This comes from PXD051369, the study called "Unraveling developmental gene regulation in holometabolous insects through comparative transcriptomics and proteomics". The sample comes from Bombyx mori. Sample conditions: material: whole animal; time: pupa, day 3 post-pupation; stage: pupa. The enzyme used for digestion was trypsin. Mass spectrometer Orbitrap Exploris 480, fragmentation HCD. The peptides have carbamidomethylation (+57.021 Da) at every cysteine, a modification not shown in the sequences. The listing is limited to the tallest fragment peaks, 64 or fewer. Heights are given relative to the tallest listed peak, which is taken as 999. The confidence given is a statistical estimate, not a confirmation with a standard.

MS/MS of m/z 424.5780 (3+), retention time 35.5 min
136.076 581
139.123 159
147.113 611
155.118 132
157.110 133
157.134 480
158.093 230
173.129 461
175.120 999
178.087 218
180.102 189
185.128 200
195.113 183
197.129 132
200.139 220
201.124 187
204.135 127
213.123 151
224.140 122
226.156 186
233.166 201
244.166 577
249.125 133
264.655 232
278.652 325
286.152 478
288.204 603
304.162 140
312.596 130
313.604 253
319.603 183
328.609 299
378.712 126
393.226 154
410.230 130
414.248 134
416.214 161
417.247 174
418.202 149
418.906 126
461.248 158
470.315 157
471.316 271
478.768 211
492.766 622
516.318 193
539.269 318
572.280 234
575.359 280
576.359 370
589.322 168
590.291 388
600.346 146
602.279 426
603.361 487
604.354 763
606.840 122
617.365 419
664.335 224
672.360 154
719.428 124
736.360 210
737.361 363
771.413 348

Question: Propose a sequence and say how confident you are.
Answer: RRNEVTVELR [very high, 99%]

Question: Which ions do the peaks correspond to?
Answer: 157.110 (b2++), 158.093 (y1-NH3), 175.120 (y1), 278.652 (b4++), 288.204 (y2), 378.712 (b6++), 410.230 (b3-NH3), 417.247 (y3), 418.906 (precursor-NH3+++), 492.766 (b8++), 516.318 (y4), 539.269 (b4-NH3), 617.365 (y5)